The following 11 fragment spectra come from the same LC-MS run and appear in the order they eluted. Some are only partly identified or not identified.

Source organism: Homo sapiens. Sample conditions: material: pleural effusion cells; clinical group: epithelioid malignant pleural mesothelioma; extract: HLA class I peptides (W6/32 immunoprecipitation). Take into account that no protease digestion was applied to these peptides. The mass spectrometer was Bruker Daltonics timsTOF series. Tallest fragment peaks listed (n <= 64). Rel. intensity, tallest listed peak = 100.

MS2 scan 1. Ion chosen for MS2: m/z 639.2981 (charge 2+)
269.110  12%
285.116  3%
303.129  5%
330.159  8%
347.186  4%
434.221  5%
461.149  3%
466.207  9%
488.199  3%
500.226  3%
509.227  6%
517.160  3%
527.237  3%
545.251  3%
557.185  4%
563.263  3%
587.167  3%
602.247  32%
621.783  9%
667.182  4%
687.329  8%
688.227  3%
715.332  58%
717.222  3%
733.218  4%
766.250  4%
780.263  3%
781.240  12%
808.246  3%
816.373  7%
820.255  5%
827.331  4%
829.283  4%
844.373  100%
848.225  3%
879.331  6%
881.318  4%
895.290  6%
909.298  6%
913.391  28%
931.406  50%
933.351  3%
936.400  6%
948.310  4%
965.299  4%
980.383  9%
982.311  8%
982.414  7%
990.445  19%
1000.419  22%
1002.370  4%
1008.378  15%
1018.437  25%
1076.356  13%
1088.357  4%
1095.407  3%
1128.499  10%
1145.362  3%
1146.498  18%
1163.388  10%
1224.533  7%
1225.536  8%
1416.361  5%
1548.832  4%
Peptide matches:
* REDSNLESSQL (prob. 0.99)
Elemental formula: C50H84N16O23; Species: Homo sapiens; Precursor neutral mass: 1276.582 Da; Residues the ladder does not order: R1-N5
Identified fragments: 347.186 [y3], 434.221 [y4], 563.263 [y5], 602.247 [b5], 715.332 [b6], 844.373 [b7], 931.406 [b8], 466.207 [b8++], 1018.437 [b9], 1146.498 [b10], 545.251 [y5-H2O], 913.391 [b8-H2O], 1000.419 [b9-H2O], 687.329 [a6], 816.373 [a7], 990.445 [a9], 285.116 [internal SSQ-H2O], 303.129 [internal SSQ], 330.159 [internal LES]

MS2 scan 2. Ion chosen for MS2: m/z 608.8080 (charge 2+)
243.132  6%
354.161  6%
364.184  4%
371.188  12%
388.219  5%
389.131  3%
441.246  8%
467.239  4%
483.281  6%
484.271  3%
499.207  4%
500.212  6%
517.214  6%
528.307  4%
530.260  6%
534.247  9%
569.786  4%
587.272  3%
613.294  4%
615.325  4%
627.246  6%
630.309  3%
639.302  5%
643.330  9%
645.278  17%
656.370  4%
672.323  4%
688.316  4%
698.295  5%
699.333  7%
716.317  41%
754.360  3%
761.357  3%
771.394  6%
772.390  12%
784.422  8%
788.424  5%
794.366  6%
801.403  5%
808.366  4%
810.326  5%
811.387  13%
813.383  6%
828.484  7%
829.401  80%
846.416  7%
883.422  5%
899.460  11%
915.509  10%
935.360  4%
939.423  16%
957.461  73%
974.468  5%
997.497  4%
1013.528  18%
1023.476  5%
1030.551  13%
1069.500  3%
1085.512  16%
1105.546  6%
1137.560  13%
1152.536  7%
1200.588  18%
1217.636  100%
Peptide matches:
* GEDSKQALQQL (prob. 0.99)
Elemental formula: C50H85N15O20; Species: Homo sapiens; Precursor neutral mass: 1215.601 Da; Residues the ladder does not order: G1-E2
Identified fragments: 388.219 [y3], 828.484 [y7], 915.509 [y8], 1030.551 [y9], 389.131 [b4], 517.214 [b5], 645.278 [b6], 716.317 [b7], 829.401 [b8], 957.461 [b9], 1085.512 [b10], 243.132 [y2-NH3], 371.188 [y3-NH3], 484.271 [y4-NH3], 1013.528 [y9-NH3], 499.207 [b5-H2O], 698.295 [b7-H2O], 811.387 [b8-H2O], 534.247 [b10-H2O++], 688.316 [a7], 801.403 [a8], 441.246 [internal QALQ]

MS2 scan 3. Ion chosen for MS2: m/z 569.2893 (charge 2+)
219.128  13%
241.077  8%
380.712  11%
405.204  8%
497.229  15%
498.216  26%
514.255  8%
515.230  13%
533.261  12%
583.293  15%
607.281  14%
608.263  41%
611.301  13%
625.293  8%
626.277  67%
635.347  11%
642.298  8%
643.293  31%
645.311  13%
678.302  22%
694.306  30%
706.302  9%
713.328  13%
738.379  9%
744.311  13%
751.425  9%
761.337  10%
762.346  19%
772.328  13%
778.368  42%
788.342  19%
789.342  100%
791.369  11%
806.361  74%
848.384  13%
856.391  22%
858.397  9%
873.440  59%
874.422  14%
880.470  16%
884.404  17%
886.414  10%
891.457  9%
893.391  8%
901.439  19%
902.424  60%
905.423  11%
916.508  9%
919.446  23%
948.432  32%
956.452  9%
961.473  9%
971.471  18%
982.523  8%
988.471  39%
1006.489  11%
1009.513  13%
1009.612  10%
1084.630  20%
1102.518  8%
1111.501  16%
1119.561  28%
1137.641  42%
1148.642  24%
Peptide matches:
* QEEKQYISL (prob. 0.99)
Elemental formula: C50H80N12O18; Species: Homo sapiens; Precursor neutral mass: 1136.564 Da; Residues the ladder does not order: none
Identified fragments: 219.128 [y2], 751.425 [y6], 880.470 [y7], 1009.513 [y8], 515.230 [b4], 643.293 [b5], 806.361 [b6], 919.446 [b7], 1006.489 [b8], 241.077 [b2-NH3], 497.229 [b4-H2O], 498.216 [b4-NH3], 625.293 [b5-H2O], 626.277 [b5-NH3], 788.342 [b6-H2O], 789.342 [b6-NH3], 901.439 [b7-H2O], 902.424 [b7-NH3], 988.471 [b8-H2O], 778.368 [a6], 891.457 [a7], 405.204 [internal QYI]

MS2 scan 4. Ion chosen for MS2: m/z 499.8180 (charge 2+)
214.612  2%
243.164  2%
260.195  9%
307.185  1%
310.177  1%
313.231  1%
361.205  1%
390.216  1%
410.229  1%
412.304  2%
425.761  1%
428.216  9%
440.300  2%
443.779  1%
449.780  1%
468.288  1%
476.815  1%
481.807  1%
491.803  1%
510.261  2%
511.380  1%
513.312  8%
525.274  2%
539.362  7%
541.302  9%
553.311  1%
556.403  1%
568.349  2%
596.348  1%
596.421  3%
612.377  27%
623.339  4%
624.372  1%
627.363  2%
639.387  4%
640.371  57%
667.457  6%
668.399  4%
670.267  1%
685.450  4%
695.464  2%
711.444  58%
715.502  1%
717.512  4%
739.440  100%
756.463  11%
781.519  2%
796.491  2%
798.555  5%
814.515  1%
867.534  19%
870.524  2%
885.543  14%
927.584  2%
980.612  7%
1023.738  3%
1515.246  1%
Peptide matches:
* AEARLVVKL (prob. 0.99)
Elemental formula: C45H83N13O12; Species: Homo sapiens; Precursor neutral mass: 997.621 Da; Residues the ladder does not order: A3-R4
Identified fragments: 260.195 [y2], 798.555 [y7], 927.584 [y8], 428.216 [b4], 214.612 [b4++], 541.302 [b5], 640.371 [b6], 739.440 [b7], 867.534 [b8], 243.164 [y2-NH3], 781.519 [y7-NH3], 623.339 [b6-NH3], 425.761 [b8-NH3++], 513.312 [a5], 612.377 [a6], 711.444 [a7], 440.300 [internal ARLV]

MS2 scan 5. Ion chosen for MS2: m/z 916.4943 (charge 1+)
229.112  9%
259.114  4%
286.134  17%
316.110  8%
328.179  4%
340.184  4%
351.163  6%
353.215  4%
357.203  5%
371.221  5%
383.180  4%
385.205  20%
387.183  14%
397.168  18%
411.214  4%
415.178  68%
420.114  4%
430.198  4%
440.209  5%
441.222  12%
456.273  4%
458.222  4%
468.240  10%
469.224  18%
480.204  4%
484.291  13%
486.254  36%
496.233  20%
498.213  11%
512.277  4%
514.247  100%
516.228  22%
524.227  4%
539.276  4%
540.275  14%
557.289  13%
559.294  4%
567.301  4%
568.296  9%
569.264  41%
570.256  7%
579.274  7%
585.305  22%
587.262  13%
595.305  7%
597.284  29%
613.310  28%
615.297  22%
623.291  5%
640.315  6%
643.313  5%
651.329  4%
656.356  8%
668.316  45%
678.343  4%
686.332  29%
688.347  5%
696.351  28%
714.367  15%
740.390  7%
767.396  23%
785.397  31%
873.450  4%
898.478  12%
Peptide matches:
* VEGEVVTAL (prob. 0.99)
Elemental formula: C40H69N9O15; Species: Homo sapiens; Precursor neutral mass: 915.487 Da; Residues the ladder does not order: V1-E2
Identified fragments: 229.112 [b2], 286.134 [b3], 415.178 [b4], 514.247 [b5], 613.310 [b6], 714.367 [b7], 785.397 [b8], 397.168 [b4-H2O], 496.233 [b5-H2O], 595.305 [b6-H2O], 696.351 [b7-H2O], 767.396 [b8-H2O], 387.183 [a4], 486.254 [a5], 898.478 [parent-H2O], 316.110 [internal EGE], 328.179 [internal EVV], 371.221 [internal VVTA], 385.205 [internal GEVV]

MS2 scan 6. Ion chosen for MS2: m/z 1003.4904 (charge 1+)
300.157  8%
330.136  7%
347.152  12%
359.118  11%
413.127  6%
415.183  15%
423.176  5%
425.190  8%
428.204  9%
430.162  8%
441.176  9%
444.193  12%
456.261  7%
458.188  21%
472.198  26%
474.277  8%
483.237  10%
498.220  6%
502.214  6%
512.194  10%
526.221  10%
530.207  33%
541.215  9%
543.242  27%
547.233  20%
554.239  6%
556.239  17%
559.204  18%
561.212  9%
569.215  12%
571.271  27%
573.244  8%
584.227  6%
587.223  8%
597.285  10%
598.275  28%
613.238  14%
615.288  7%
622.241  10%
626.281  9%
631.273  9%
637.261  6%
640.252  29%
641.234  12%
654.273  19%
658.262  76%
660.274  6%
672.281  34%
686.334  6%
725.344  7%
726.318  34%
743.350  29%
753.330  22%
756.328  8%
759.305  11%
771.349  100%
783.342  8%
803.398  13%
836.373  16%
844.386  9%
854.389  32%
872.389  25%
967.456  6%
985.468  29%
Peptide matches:
* AEVDDQLTI (prob. 0.99)
Elemental formula: C42H70N10O18; Species: Homo sapiens; Precursor neutral mass: 1002.483 Da; Residues the ladder does not order: A1-E2
Identified fragments: 474.277 [y4], 803.398 [y7], 300.157 [b3], 415.183 [b4], 530.207 [b5], 658.262 [b6], 771.349 [b7], 872.389 [b8], 456.261 [y4-H2O], 686.334 [y6-H2O], 512.194 [b5-H2O], 640.252 [b6-H2O], 641.234 [b6-NH3], 753.330 [b7-H2O], 854.389 [b8-H2O], 502.214 [a5], 743.350 [a7], 985.468 [parent-H2O], 359.118 [internal DDQ], 458.188 [internal VDDQ], 472.198 [internal DDQL]

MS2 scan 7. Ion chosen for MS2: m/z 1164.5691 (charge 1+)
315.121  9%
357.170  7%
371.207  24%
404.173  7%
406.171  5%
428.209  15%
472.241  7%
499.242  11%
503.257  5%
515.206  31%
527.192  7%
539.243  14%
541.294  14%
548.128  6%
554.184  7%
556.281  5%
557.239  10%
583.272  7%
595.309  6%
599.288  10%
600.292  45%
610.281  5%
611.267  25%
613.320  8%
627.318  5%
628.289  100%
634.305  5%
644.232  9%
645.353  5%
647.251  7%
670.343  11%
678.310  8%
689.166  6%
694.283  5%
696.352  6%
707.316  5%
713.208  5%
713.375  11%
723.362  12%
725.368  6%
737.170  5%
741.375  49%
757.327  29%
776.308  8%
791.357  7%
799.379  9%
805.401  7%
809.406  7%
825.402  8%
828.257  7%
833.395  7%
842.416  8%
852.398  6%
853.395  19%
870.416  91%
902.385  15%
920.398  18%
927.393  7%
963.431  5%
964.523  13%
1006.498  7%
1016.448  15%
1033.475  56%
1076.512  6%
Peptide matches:
* AEADQIIEYL (prob. 0.95)
Elemental formula: C52H81N11O19; Species: Homo sapiens; Precursor neutral mass: 1163.562 Da; Residues the ladder does not order: A1-Q5
Identified fragments: 515.206 [b5], 628.289 [b6], 741.375 [b7], 870.416 [b8], 1033.475 [b9], 1076.512 [y9-NH3], 610.281 [b6-H2O], 611.267 [b6-NH3], 723.362 [b7-H2O], 852.398 [b8-H2O], 853.395 [b8-NH3], 1016.448 [b9-NH3], 600.292 [a6], 713.375 [a7], 842.416 [a8], 357.170 [internal DQI], 428.209 [internal ADQI]

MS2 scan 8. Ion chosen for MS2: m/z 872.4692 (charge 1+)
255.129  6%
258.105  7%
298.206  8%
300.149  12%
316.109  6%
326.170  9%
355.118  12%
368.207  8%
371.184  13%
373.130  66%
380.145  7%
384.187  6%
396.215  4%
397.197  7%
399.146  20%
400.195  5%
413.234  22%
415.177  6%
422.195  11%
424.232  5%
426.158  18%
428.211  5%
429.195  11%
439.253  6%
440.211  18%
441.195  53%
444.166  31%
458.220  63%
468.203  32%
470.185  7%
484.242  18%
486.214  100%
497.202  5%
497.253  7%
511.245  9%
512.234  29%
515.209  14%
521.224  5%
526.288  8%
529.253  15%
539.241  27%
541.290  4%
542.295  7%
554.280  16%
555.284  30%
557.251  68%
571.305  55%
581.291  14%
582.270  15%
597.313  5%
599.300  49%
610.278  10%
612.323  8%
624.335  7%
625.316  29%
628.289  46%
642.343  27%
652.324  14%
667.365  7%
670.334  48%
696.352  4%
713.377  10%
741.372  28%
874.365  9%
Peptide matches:
* GEADILAAL (prob. 0.80)
* VEAEGLAAL (prob. 0.05)
Different peptides fit this precursor.
Precursor neutral mass: 871.462 Da
Identified fragments, taking the likeliest candidate: 258.105 [b3], 373.130 [b4], 486.214 [b5], 599.300 [b6], 670.334 [b7], 741.372 [b8], 355.118 [b4-H2O], 468.203 [b5-H2O], 581.291 [b6-H2O], 652.324 [b7-H2O], 458.220 [a5], 571.305 [a6], 642.343 [a7], 713.377 [a8], 298.206 [internal ILA], 300.149 [internal ADI], 316.109 [internal EAD], 413.234 [internal ADIL], 429.195 [internal EADI]

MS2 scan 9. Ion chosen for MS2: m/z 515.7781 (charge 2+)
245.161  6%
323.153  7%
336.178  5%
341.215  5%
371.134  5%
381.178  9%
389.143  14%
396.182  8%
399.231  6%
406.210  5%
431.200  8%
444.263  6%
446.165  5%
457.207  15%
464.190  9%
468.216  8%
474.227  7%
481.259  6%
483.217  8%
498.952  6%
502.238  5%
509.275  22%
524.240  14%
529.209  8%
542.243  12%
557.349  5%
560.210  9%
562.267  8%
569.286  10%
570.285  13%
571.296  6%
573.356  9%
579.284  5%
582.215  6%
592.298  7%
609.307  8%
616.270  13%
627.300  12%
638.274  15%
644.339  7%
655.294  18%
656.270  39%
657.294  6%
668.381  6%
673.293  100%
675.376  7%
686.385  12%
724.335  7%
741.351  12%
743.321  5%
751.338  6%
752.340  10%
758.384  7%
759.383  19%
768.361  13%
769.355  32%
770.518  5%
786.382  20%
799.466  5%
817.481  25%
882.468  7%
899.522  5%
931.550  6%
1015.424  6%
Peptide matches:
* MEQLNGILL (prob. 0.99)
Elemental formula: C45H79N11O14S; Species: Homo sapiens; Precursor neutral mass: 1029.542 Da; Residues the ladder does not order: E2-Q3
Identified fragments: 899.522 [y8], 389.143 [b3], 502.238 [b4], 616.270 [b5], 673.293 [b6], 786.382 [b7], 371.134 [b3-H2O], 655.294 [b6-H2O], 656.270 [b6-NH3], 768.361 [b7-H2O], 769.355 [b7-NH3], 882.468 [b8-NH3], 758.384 [a7]

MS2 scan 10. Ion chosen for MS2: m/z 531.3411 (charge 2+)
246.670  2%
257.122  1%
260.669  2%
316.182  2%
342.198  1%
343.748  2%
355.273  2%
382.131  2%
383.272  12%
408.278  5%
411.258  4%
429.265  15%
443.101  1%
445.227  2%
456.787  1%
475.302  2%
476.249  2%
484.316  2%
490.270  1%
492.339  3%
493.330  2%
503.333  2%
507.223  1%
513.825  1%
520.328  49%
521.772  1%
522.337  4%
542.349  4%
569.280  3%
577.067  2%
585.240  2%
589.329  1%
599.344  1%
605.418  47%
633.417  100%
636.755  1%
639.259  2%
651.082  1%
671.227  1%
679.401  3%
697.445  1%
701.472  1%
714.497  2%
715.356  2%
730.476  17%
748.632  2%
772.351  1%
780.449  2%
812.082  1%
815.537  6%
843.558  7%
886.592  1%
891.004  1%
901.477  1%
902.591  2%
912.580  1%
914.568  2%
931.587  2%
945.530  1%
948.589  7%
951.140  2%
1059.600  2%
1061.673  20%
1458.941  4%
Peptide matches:
* RLLHLPLSL (prob. 0.99)
Elemental formula: C50H88N14O11; Species: Homo sapiens; Precursor neutral mass: 1060.668 Da; Residues the ladder does not order: R1-L3, S8-L9
Identified fragments: 429.265 [y4], 542.349 [y5], 679.401 [y6], 383.272 [b3], 520.328 [b4], 260.669 [b4++], 633.417 [b5], 730.476 [b6], 843.558 [b7], 411.258 [y4-H2O], 912.580 [b8-H2O], 456.787 [b8-H2O++], 355.273 [a3], 492.339 [a4], 605.418 [a5], 522.337 [parent-H2O++], 1061.673 [parent]

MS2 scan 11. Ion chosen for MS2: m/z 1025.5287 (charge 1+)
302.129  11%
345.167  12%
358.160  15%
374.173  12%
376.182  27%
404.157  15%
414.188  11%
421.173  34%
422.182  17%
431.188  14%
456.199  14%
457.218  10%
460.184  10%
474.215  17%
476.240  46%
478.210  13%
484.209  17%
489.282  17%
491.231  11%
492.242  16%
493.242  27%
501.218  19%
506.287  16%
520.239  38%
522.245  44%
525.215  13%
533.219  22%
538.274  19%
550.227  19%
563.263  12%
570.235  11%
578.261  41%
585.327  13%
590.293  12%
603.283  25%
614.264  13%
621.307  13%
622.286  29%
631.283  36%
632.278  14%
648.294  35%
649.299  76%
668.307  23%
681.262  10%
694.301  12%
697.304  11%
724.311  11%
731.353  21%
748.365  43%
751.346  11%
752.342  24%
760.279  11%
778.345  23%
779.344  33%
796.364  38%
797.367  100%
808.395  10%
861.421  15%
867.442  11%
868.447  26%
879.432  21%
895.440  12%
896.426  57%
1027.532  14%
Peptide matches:
* FASDVQFVL (prob. 0.90)
Elemental formula: C49H72N10O14; Species: Homo sapiens; Precursor neutral mass: 1024.521 Da; Residues the ladder does not order: F1-D4, F7-L9
Identified fragments: 506.287 [y4], 421.173 [b4], 520.239 [b5], 648.294 [b6], 489.282 [y4-NH3], 861.421 [y8-NH3], 631.283 [b6-NH3], 778.345 [b7-NH3], 492.242 [a5], 422.182 [b4 M+1], 632.278 [b6-NH3 M+1]